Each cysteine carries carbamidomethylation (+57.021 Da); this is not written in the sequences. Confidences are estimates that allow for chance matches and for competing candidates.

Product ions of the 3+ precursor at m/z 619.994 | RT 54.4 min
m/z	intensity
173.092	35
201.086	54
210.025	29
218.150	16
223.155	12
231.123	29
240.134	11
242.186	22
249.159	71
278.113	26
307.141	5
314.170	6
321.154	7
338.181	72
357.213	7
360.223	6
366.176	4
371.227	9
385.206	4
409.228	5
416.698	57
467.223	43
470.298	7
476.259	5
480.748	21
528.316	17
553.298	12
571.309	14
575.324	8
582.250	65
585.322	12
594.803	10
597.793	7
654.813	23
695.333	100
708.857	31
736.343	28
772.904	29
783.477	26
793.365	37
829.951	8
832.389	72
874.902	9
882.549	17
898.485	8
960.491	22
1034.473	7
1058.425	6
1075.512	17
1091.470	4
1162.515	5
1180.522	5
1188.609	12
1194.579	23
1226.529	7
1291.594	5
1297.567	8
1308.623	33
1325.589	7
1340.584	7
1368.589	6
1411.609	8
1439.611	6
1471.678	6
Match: AELKEVLDKHIDEYR
Est. probability: 99%
Competing matches: none in contention
PTMs: none
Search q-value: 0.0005
From protein: Apolipoprotein A-I (APOA1, B5XBH3)
Position in protein: 122-136
Residues the ladder does not order: A1-E2, Y14-R15
Annotated peaks:
338.181 → y2
467.223 → y3
582.250 → y4
695.333 → y5
832.389 → y6
416.698 → y6++
960.491 → y7
480.748 → y7++
1075.512 → y8
594.803 → y9++
708.857 → y11++
772.904 → y12++
201.086 → b2
314.170 → b3
571.309 → b5
898.485 → b8
321.154 → y2-NH3
553.298 → b5-H2O
173.092 → a2
242.186 → internal LK
357.213 → internal KEV
366.176 → internal HID
371.227 → internal ELK
470.298 → internal LKEV

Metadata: Species: Salmo salar. Conditions of this sample: material: blood plasma. Digest: trypsin. MS/MS acquired on Q Exactive.